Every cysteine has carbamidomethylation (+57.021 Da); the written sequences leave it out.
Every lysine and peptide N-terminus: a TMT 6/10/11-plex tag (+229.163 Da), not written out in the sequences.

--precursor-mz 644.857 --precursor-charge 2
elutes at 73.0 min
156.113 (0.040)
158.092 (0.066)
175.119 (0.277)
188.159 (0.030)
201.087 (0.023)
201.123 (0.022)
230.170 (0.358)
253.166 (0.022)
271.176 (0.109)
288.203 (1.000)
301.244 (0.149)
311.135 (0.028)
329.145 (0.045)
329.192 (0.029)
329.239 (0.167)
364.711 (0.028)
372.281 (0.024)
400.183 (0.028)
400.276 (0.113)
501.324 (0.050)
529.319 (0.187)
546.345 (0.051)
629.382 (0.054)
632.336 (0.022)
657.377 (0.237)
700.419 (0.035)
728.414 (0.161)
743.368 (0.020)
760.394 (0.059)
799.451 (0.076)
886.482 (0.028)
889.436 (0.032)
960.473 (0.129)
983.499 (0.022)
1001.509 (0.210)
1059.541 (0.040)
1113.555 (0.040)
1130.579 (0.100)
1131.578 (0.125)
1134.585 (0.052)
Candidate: VAEQAASDLR
ID confidence: 99%
Other possibilities: -
Formula: C51[13C]4H94N15[15N]O19
Intensity explained: 86%
Bond coverage: 9 of 9
Measured neutral mass: 1287.699 Da
Labelled peaks: 288.203 y2 | 230.170 intact tag | 175.119 y1 | 657.377 b4 | 1001.509 b8 | 529.319 b3 | 329.239 b1 | 728.414 b5 | 301.244 a1 | 960.473 y9 | 400.276 b2 | 271.176 y2-17 | 799.451 b6 | 158.092 y1-17 | 760.394 y7 | 629.382 a4 | 501.324 a3 | 329.145 int(AEQ) | 700.419 a5 | 889.436 y8 | 400.183 int(AEQA) | 311.135 int(AEQ-18) | 886.482 b7 | 372.281 a2 | 201.087 int(AE) | 983.499 b8-18 | 632.336 y6 | 743.368 y7-17

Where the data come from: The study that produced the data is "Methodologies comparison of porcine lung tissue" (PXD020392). Origin (species): Sus scrofa domesticus. Recorded for this sample: material: lung tissue; tmt mix: control and hydrogen sulfide inhalation lung samples; fraction: fraction 4. Digest: trypsin. Which instrument and fragmentation? Orbitrap Fusion Lumos and HCD.